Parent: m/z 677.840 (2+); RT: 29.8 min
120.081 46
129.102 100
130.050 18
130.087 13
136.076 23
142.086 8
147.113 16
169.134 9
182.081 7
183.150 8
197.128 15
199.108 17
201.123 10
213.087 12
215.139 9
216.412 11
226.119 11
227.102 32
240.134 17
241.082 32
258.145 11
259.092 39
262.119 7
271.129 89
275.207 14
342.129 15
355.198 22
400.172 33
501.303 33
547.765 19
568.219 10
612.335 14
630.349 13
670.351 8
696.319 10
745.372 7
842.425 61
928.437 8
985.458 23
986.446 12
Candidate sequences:
* (fo)-IEELPDEPEKK: very likely
Monoisotopic mass: 1353.6664 Da
Matched intensity: 52%
Bond coverage: 9 of 10
Observed mass: 1353.665 Da
Assigned peaks: y1-18 (129.102), b2 (271.129), y7 (842.425), b3 (400.172), y4 (501.303), int(PEK) (355.198), y1 (147.113), int(PDE) (342.129), y5-18 (612.335), y2 (275.207), y5 (630.349), y1-17 (130.087), int(PDEPEK) (696.319), b1 (142.086), y6 (745.372)

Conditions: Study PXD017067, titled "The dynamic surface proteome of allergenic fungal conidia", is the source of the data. The sample: organism: Alternaria alternata; material: resting conidia. Proteins were proteolysed with trypsin. The instrument in this experiment was Q Exactive.